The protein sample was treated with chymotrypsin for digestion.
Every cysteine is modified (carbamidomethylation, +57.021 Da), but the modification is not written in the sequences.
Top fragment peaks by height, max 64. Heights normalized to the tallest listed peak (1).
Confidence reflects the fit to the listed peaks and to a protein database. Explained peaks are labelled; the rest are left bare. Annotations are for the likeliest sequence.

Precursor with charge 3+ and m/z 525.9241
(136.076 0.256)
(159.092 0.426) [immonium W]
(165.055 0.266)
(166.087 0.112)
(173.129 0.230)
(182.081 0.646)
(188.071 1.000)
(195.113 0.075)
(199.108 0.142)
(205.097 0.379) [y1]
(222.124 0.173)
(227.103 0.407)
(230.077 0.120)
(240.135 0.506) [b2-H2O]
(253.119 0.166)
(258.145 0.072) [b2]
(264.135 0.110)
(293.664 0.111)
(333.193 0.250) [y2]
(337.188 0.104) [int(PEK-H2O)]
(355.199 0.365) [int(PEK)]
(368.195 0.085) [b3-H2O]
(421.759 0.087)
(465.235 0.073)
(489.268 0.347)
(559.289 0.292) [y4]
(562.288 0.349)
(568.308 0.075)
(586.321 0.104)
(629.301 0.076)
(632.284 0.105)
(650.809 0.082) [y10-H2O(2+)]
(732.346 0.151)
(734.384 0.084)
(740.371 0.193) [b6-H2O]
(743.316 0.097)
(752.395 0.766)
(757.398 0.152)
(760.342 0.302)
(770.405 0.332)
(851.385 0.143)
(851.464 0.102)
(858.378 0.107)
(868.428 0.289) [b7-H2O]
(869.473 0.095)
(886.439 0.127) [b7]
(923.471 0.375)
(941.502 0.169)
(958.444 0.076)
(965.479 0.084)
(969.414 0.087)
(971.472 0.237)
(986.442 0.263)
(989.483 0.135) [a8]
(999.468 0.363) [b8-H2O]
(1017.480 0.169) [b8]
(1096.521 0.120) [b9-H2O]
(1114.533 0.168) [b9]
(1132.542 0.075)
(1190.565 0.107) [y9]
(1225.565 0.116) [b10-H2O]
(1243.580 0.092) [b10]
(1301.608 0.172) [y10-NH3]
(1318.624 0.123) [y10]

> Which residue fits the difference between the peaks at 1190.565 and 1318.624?
The gap amounts to 128.059; the matching residue is glutamine (Q) at residue mass 128.059.

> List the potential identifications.
EKQTRDQMPEKW - 99%